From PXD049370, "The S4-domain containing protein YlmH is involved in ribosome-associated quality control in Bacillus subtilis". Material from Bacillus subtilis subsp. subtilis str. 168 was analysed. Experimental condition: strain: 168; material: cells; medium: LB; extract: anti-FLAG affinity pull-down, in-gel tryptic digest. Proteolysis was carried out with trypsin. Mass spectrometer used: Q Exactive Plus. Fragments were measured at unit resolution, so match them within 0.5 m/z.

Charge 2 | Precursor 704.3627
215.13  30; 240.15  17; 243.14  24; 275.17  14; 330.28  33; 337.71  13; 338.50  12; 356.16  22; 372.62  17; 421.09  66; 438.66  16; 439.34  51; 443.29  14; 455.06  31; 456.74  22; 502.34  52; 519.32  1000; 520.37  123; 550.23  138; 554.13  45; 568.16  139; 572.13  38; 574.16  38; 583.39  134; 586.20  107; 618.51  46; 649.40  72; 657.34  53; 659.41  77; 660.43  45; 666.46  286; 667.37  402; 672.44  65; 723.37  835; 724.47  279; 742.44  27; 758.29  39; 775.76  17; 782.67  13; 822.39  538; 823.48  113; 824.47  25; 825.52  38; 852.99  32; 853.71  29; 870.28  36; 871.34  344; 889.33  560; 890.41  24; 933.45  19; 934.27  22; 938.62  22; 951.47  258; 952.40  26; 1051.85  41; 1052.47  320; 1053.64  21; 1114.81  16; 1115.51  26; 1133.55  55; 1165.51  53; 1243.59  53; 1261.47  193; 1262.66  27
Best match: ELLTQ(+0.98)VGM(+15.99)PFQK - confident
Modifications: deamidation on Q5 and oxidation on M8
Precursor error: -0.5 ppm
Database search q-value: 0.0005
Organism: Bacillus subtilis
Precursor neutral mass: 1406.711 Da
Order not shown by the fragments: E1-L2, P9-F10
Interpreted peaks: a2 = 215.13, b2 = 243.14, y2 = 275.17, b3 = 356.16, b4-H2O = 439.34, y4-NH3 = 502.34, y4 = 519.32, y4 isotope = 520.37, b5-H2O = 568.16, y10++ = 583.39, b5 = 586.20, y5-NH3 = 649.40, a6 = 657.34, y5 = 666.46, b6-H2O = 667.37, y6 = 723.37, y6 isotope = 724.47, b7 = 742.44, y7 = 822.39, y7 isotope = 823.48, b8-H2O = 871.34, b8 = 889.33, b8 isotope = 890.41, y8 = 951.47, y8 isotope = 952.40, y9 = 1052.47, y9 isotope = 1053.64, b10-H2O = 1115.51, b10 = 1133.55, y10 = 1165.51, b11-H2O = 1243.59, b11 = 1261.47, b11 isotope = 1262.66